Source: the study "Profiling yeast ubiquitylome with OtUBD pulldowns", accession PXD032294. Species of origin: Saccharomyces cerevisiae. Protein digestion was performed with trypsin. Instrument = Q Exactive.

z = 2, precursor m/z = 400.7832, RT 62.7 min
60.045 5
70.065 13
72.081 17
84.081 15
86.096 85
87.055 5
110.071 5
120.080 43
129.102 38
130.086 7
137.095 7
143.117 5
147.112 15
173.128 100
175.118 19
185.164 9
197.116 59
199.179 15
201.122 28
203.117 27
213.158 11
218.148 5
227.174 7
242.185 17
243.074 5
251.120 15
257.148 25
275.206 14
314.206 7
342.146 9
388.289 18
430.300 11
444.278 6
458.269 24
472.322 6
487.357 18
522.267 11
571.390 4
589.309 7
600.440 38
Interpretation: SLLVLKK (prob. 99%)
Mass error: -1.6 ppm | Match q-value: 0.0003 | Order not fixed by the main ion series: S1-L2
Assigned peaks: 60.05 (a1), 72.08 (imm V), 84.08 (imm K-NH3), 86.10 (imm L/I), 129.10 (y1-H2O), 130.09 (y1-NH3), 147.11 (y1), 173.13 (a2), 185.16 (int LV-CO), 199.18 (int LL-CO), 201.12 (b2), 213.16 (int LV), 227.17 (int LL), 242.19 (int LK), 275.21 (y2), 314.21 (b3), 388.29 (y3), 487.36 (y4), 600.44 (y5)